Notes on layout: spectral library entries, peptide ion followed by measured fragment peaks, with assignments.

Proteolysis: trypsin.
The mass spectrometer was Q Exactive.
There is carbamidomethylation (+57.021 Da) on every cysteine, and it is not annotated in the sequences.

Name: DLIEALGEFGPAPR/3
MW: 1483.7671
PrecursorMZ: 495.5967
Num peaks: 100
104.05 3
105.03 3
110.07 9
116.02 9
116.98 13
120.08 100 imm. F
123.04 4
123.99 5
129.10 57
129.11 4
130.07 3
130.09 17
133.06 3
134.99 3
136.08 14
141.10 3
143.12 7 internal LG-CO
147.11 31
155.08 5 internal GP
157.13 13 internal AL-CO
159.08 3 internal GE-CO
159.09 12
160.04 5
170.06 10
171.11 5 internal LG
173.09 4 internal EA-CO
173.13 9
175.12 16 y1
176.02 3
183.11 5
185.13 9 internal AL
187.07 14 internal GE
190.97 16
197.01 5
201.09 9 internal EA
201.12 53 a2
207.99 53
210.03 44
215.14 4 internal IE-CO
220.64 33 y4 2+
221.03 3
227.18 4 internal LI
229.12 29 b2
237.91 3
243.14 15 internal IE
244.09 5
246.18 25
246.94 12
247.01 8
247.09 11
249.15 8 y5 2+
249.99 3
255.15 9 y2-NH3
264.95 8
264.99 3
265.90 13
268.00 3
272.17 18 y2
300.16 3 internal LGE
314.17 15 y6-NH3 2+
342.20 5 b3
343.21 16 y3
367.12 3
371.20 3 internal EALG
375.20 4
429.20 4
440.26 61 y4
471.24 3 b4
488.28 5
497.29 59 y5
508.29 4
508.79 4
513.20 3
525.71 4
526.22 15
542.29 5 b5
543.81 10
553.19 3
553.70 3
559.32 10
561.71 4
562.21 13
583.23 3
583.73 18
585.26 9
585.76 9
601.33 9
619.22 10
619.72 25
642.27 3
644.36 32 y6
645.35 8
659.39 3
712.38 3 b7
713.40 3
731.40 3
830.42 22 y8
859.48 4
912.50 3
943.49 9 y9
Probability: 99%

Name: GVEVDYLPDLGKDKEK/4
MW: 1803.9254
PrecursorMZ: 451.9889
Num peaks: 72
129.09 5
129.10 85 a2
130.09 16 y1-NH3
134.99 8
136.08 60 imm. Y
147.11 23 y1
157.10 19 b2
159.98 7
160.04 4
175.12 6
178.05 23
183.11 17
185.09 8 internal PD-CO
197.01 5
199.18 5
201.12 20 internal VE-CO
203.02 4
203.06 24
203.97 5
204.01 4
210.03 85
210.95 21
211.01 5
212.02 9
212.95 5
213.09 35 internal PD
220.93 5
221.07 9
222.02 49
229.12 7 internal VE
239.97 6
249.16 10
249.99 26
251.10 16 internal DY-CO
253.99 7
268.00 17
279.10 9 internal DY
286.14 7 b3
297.10 6
320.05 5
322.92 27
324.91 7
325.96 5
326.14 7 internal EVD-H2O
326.17 6 internal LPD
343.86 21 y9 3+
343.96 16
344.15 6 internal EVD
344.19 6 y6-NH3 2+
362.02 5
364.02 9
398.65 5
399.97 7
409.25 9 y7 2+
434.88 18
482.23 6 b5-H2O
484.19 7
500.24 7 b5
506.28 16 y9-H2O 2+
515.29 100 y9 2+
539.26 6
564.23 7
571.83 7 y10 2+
618.28 5
621.76 5
622.26 6
650.30 5
663.30 6 b6
704.40 18 y6
817.48 21 y7
932.51 20 y8
1029.57 10 y9
Probability: 99%

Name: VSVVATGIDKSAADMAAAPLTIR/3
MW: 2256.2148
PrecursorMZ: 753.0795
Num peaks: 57
175.12 40 y1
178.05 10
187.11 13 b2
210.03 85
217.14 13
226.12 8
245.13 15
268.17 55 b3-H2O
286.18 47 b3
300.20 14 y5 2+
332.16 16
357.21 14 internal IDK
357.25 9 a4
385.25 9 b4
397.19 8
421.20 8
422.24 11
482.22 35
498.97 15
597.25 13
599.39 90 y5
600.40 16
621.77 10
657.86 16 b14 2+
667.27 96
670.43 68 y6
696.32 16
707.78 23
708.40 14 y14 2+
741.47 100 y7
744.28 57
744.79 64
747.02 12
758.37 11
766.40 12
791.46 11
795.40 11
796.40 12
810.28 16
810.42 11
812.50 65 y8
859.43 13
888.47 14
901.48 14 y18 2+
930.46 13
937.01 30 y19 2+
937.50 41 y19 2+ iso1
943.54 35 y9
986.53 10 y20 2+
989.52 17
1024.38 13
1058.58 31 y10
1060.57 31
1061.53 14
1129.62 14 y11
1287.68 27 y13
1314.69 33 b14
Probability: 99%